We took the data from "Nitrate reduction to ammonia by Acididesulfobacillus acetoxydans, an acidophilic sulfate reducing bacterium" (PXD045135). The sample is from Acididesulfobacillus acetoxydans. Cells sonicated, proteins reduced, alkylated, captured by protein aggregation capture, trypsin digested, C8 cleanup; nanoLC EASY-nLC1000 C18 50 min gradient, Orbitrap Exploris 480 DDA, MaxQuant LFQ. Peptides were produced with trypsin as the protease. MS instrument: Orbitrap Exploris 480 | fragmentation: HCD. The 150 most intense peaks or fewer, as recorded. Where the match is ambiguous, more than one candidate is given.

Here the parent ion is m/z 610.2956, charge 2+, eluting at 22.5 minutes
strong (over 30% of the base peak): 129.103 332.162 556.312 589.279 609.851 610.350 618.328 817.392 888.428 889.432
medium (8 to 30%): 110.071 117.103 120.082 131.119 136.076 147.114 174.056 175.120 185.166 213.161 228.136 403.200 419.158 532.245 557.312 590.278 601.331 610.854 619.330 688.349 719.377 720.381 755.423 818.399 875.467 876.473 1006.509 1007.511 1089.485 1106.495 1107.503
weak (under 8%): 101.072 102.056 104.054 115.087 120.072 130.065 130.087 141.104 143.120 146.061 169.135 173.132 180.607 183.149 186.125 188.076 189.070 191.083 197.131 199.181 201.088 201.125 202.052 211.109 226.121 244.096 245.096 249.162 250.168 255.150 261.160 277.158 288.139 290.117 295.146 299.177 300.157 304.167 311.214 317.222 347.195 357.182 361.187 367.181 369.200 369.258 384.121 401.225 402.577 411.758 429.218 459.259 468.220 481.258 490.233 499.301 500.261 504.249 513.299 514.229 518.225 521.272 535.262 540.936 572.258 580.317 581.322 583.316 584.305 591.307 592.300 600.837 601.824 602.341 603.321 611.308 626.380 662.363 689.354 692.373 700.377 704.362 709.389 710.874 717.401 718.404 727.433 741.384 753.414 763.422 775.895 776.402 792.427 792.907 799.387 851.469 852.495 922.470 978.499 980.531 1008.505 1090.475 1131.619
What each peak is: 102.06 (E immonium), 104.05 (M immonium), 175.12 (y1), 295.15 (y5++), 300.16 (AEV internal), 304.17 (y2), 332.16 (b2), 361.19 (y3), 403.20 (b3), 419.16 (W[Dioxidation]AE internal), 504.25 (a4), 514.23 (b4-H2O), 518.23 (W[Dioxidation]AEV internal), 532.25 (b4), 572.26 (y5-NH3), 589.28 (y5), 590.28 (y5 isotope), 688.35 (y6), 689.35 (y6 isotope), 799.39 (y7-H2O), 817.39 (y7), 818.40 (y7 isotope), 888.43 (y8), 889.43 (y8 isotope), 1106.50 (y9), 1107.50 (y9 isotope)
Matches:
1. IW[Dioxidation]AEVPMGER (90%)
Modifications: dioxidation on W2
Formula: C53H82N14O17S
Bond coverage: 8 of 9
Neutral mass: 1218.577 Da
Residues the ladder does not order: P6-M7